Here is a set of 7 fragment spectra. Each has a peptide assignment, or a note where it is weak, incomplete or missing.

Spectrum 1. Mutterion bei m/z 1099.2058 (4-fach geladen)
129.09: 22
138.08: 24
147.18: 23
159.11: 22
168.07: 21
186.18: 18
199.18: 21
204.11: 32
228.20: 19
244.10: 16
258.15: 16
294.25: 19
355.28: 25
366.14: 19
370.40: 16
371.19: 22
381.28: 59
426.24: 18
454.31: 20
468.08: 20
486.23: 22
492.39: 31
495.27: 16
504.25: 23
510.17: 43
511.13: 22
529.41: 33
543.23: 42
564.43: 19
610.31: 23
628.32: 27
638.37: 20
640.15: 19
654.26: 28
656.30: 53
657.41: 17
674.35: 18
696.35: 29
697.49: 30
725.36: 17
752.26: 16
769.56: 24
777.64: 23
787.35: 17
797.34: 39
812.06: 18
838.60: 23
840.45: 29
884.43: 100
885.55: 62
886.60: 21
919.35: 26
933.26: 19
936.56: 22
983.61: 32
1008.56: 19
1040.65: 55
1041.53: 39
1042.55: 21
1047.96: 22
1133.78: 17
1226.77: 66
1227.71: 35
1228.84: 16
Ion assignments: nothing assigned
Peptide call: unassigned
Neutral mass: 4392.794 Da

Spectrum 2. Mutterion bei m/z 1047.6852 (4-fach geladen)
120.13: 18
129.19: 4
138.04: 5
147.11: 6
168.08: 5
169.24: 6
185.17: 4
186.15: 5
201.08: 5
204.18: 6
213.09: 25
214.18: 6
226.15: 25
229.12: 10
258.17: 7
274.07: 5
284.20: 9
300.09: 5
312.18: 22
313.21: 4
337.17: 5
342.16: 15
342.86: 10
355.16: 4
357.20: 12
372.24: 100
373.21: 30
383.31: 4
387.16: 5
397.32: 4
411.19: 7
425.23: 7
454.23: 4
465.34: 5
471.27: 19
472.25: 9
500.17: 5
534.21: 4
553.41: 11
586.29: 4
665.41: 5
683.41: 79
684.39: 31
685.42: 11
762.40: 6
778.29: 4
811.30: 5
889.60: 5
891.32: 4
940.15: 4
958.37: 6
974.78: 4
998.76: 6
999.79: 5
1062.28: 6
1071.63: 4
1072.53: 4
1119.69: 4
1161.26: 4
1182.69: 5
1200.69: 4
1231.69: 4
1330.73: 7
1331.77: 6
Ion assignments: nothing assigned
Peptide call: no confident match
Neutral mass: 4186.712 Da

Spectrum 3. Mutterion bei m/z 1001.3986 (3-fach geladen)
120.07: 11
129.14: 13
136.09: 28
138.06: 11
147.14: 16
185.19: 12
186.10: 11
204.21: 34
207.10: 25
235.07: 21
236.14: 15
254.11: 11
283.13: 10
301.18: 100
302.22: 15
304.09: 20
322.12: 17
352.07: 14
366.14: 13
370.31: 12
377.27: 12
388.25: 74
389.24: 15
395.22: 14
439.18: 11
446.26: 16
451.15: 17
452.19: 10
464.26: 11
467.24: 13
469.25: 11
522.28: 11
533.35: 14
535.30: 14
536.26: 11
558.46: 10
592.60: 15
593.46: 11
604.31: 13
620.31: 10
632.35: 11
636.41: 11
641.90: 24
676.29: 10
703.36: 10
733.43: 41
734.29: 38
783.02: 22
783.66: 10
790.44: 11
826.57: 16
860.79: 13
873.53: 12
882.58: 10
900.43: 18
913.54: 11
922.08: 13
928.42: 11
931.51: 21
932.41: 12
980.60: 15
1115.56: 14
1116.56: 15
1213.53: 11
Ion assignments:
- y1, 147.14
- y2, 204.21
- y3, 301.18
- y4, 388.25
- y5, 535.30
- y6, 636.41
- y7, 733.43
- y8, 900.43
- y10, 1116.56
- y11, 1213.53
- y14^2+, 783.02
- y15^2+, 826.57
- b2, 235.07
- b3, 322.12
- b5, 632.35
- b6, 703.36
- b7, 790.44
- y1-H2O, 129.14
- y11-H3PO4, 1115.56
- b4-H2O, 467.24
- a2, 207.10
- a5, 604.31
- y9-H3PO4 or y17^2+, 931.51
- immonium F, 120.07
- immonium Y, 136.09
- y4 isotope, 389.24
Peptide call: AYSYFASSS[+79.9663]PPLSPSS[+79.9663]PSES[+79.9663]PTFSPGK (0.95)
Modifications: phosphorylation on S9, phosphorylation on S16 and phosphorylation on S20
Elemental formula: C125H183N28O52P3
Mass error: -0.3 ppm
Explained intensity: 54%
Neutral mass: 3001.174 Da

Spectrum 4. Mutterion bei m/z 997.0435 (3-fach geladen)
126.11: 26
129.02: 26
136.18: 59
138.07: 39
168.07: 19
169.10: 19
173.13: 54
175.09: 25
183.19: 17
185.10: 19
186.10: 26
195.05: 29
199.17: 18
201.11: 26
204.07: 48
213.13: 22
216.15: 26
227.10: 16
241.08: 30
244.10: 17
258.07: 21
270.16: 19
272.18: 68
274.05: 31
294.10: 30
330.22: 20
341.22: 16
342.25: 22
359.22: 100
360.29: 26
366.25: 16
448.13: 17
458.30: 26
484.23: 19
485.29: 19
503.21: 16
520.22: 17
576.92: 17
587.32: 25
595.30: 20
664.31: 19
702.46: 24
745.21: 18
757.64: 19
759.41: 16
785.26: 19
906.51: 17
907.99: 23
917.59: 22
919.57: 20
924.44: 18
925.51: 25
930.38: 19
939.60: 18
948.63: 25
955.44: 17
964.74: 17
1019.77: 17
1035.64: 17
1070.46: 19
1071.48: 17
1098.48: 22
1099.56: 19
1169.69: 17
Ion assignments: nothing assigned
Peptide call: unassigned
Neutral mass: 2988.109 Da

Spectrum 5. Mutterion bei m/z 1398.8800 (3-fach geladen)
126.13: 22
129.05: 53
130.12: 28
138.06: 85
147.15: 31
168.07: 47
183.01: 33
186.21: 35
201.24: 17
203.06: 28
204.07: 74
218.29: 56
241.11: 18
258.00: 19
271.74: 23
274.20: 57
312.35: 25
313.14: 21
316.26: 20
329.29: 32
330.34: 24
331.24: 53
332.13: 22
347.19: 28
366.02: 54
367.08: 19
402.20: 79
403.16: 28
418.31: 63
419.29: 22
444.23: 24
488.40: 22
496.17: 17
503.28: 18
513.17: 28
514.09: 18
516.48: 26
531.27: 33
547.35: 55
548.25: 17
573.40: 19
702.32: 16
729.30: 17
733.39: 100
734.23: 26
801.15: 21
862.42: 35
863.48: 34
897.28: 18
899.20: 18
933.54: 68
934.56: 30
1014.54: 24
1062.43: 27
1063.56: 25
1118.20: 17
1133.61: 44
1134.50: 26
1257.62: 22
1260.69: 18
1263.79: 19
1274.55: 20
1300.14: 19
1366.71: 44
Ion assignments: nothing assigned
Peptide call: unidentified
Neutral mass: 4193.618 Da

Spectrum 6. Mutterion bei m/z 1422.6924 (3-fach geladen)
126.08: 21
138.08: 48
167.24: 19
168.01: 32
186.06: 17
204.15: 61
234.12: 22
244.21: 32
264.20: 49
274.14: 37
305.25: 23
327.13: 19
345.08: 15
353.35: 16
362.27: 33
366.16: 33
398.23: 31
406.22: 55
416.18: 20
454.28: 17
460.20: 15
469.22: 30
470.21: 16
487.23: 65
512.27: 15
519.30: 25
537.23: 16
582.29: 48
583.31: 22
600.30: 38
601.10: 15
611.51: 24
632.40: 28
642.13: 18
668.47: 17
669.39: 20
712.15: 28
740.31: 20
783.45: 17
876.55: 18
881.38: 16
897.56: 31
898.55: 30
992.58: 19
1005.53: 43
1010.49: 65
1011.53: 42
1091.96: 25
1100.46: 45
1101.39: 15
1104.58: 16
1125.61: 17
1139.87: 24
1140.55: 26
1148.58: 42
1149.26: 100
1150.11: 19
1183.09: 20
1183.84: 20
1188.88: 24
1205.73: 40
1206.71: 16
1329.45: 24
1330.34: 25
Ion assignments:
- y2, 234.12
- y3, 305.25
- y4, 406.22
- y5, 519.30
- y6, 632.40
- y8, 876.55
- y9, 1005.53
- y10, 1104.58
- y11, 1205.73
- y21^2+, 1100.46
- y22^2+, 1148.58
- y25^2+, 1329.45
- b3, 345.08
- b4, 416.18
- b5, 487.23
- b6, 600.30
- b9, 881.38
- y23-H3PO4^2+, 1183.09
- b3-H2O, 327.13
- b5-H2O, 469.22
- b6-H2O, 582.29
- a7, 669.39
- b2 or b5^2+, 244.21
- b6 isotope, 601.10
- y11 isotope, 1206.71
Peptide call: DQTAALPLAAEETANLPPS[+79.9663]PPPSPASEQTVTVEEDLLTASK (0.65) / DQTAALPLAAEET[+79.9663]ANLPPSPPPSPASEQTVTVEEDLLTASK (0.10) / DQTAALPLAAEETANLPPSPPPS[+79.9663]PASEQTVTVEEDLLTASK (0.05)
These differ only in where the modification sits.
Neutral mass: 4265.055 Da

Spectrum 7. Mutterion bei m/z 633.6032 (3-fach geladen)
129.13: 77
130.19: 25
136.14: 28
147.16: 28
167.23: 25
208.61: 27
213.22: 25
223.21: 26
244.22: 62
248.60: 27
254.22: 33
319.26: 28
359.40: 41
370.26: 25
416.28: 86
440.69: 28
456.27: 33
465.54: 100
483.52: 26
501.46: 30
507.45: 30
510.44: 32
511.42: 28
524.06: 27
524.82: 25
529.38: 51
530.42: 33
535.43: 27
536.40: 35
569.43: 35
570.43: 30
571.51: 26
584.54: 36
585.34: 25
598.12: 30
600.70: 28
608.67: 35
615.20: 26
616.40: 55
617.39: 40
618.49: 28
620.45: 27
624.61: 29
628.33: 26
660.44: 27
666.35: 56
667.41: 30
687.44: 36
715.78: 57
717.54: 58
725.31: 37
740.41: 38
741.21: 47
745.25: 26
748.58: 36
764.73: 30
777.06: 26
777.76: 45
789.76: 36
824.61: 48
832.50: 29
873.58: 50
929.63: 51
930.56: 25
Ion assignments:
- y1, 147.16
- y3, 319.26
- y5, 529.38
- y6, 616.40
- y7, 717.54
- y8, 832.50
- y9, 929.63
- y9^2+, 465.54
- y1-H2O, 129.13
- y9 isotope, 930.56
Peptide call: S[+79.9663]HSS[+79.9663]PSLNPDTSPITAK (0.45) / S[+79.9663]HSSPS[+79.9663]LNPDTSPITAK (0.15) / SHS[+79.9663]S[+79.9663]PSLNPDTSPITAK (0.15) / SHSS[+79.9663]PS[+79.9663]LNPDTSPITAK (0.15)
These differ only in where the modification sits.
Neutral mass: 1897.788 Da

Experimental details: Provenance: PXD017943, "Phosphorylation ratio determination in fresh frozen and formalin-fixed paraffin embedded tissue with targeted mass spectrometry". The origin of the sample is Homo sapiens. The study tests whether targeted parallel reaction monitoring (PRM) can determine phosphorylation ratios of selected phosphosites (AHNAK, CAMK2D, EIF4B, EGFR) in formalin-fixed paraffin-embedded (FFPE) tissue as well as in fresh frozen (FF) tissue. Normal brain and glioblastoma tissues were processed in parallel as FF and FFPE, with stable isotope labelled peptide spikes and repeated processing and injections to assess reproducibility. Instrument of acquisition: Orbitrap Fusion Lumos. MS2 resolution: low (0.5 m/z tolerance).